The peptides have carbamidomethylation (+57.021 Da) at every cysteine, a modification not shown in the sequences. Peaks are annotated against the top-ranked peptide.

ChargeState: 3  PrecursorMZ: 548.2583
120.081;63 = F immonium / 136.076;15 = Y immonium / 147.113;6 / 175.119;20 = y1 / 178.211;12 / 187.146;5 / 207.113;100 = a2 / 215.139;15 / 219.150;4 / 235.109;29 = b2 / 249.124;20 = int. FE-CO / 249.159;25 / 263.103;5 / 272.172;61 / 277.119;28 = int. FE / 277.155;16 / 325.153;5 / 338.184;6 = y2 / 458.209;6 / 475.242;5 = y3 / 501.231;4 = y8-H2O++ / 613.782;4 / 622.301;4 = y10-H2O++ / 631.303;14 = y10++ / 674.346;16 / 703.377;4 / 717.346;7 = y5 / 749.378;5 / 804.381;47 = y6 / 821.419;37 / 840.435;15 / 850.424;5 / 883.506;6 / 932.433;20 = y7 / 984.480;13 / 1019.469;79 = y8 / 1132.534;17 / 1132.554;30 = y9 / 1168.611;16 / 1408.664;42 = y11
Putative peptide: SFFELSQSQNHYR [99%]
Modifications: none | Elemental formula: C73H103N21O23 | Bonds covered: 10 of 12 | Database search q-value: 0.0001 | Neutral mass: 1641.753 Da | Residues the ladder does not order: S1-F2, Q9-N10

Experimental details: Species listed for the study: Spodoptera frugiperda and Trichoplusia ni. The sample: strain: High Five; material: cells; extract: tryptic peptides, high pH reversed-phase prefractionated; method: MaxQuant Andromeda peak list, HCD FTMS. Protein cleavage by trypsin. Where isotope peaks gave a fragment's charge, it was converted to its singly charged m/z.